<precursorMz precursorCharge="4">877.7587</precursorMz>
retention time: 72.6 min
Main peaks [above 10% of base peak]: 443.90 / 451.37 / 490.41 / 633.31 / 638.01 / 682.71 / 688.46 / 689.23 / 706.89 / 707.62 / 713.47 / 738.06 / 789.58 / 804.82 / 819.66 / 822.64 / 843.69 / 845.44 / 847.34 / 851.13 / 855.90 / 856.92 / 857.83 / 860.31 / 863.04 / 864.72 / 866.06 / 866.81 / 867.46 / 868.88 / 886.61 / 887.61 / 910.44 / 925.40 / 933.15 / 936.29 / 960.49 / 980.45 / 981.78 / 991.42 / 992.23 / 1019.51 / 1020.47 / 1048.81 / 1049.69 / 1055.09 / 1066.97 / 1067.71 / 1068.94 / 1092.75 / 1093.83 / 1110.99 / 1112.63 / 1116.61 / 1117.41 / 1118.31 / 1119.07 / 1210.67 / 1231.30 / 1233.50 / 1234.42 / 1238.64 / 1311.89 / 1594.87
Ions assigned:
451.37  y1
789.58  y4
886.61  y5
443.90  y5++
688.46  y7++
819.66  y9++
868.88  y10++
1048.81  y13++
843.69  y14+++
867.46  b5
980.45  b6
706.89  b7++
936.29  b11++
1066.97  b13++
1311.89  b15++
887.61  y5 iso1
Match: [TMTpro]-MMENGIK[TMTpro]PVYVFDGK[TMTpro]PPQLK[TMTpro]
Probability correct: 0.99
Modified residues: a TMTpro tag on the N-terminus, a TMTpro tag on K7, a TMTpro tag on K15 and a TMTpro tag on K20; Formula: C137[13C]28H267N29[15N]8O40S2; Error: -2.4 ppm; Intensity explained: 33%; Bond coverage: 9 of 19; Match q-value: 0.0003; Organism: Homo sapiens; Observed mass: 3507.006 Da

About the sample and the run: Organism of origin: Homo sapiens. Trypsin digestion with RapiGest, TMTpro 16plex labelling, C18 SPE, Accucore150 column 180 min gradient, Orbitrap Fusion Lumos, MS3 TMT with real-time search. Conditions of this sample: strain: HEK293T; material: cultured cells; extract: AHA-labelled newly synthesized proteins, streptavidin enrichment. The digestion used trypsin. Measured on Orbitrap Fusion Lumos (CID). Fragment tolerance: 0.5 m/z.